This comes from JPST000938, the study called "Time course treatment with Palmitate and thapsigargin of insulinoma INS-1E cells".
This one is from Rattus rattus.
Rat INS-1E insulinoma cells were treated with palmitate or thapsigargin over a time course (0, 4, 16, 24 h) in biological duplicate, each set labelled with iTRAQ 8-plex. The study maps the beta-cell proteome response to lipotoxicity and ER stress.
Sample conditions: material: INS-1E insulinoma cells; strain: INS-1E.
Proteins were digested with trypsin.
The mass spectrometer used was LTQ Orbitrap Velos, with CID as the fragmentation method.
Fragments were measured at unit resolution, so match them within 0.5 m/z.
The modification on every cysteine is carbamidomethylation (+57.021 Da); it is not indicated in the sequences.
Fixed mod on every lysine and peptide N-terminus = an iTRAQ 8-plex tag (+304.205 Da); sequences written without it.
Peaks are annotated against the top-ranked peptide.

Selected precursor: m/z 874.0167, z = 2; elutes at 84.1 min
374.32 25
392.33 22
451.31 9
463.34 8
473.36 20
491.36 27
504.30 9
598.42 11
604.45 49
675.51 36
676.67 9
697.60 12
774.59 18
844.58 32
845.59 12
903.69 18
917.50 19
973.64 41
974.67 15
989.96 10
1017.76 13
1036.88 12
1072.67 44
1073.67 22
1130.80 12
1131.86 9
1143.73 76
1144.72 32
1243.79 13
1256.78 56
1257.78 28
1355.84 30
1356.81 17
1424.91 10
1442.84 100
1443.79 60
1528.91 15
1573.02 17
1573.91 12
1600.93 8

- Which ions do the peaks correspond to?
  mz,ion
504.30,y4
844.58,y7 +NLL
973.64,y8 +E
1072.67,y9 +V
1143.73,y10 +A
1256.78,y11 +L
1355.84,y12 +V
392.33,b1 +S
491.36,b2 +V
604.45,b3 +L
675.51,b4 +A
774.59,b5 +V
903.69,b6 +E
1017.76,b7 +N
1130.80,b8 +L
1243.79,b9 +L
1573.02,b12 +TLD
473.36,b2-H2O
463.34,a2
676.67,b4 M+1
845.59,y7 M+1
974.67,y8 M+1
1073.67,y9 M+1
1131.86,b8 M+1
1144.72,y10 M+1
1257.78,y11 M+1
1356.81,y12 M+1
1573.91,b12 M+1

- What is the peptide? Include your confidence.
  1. SVLAVENLLTLDR (very strong)

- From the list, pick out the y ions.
  y4, y7, y8, y9, y10, y11 and y12.

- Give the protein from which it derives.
  Kinesin family member 13B (Kif13b, A0ABK0LK29, Rattus norvegicus), residues 1419 to 1431.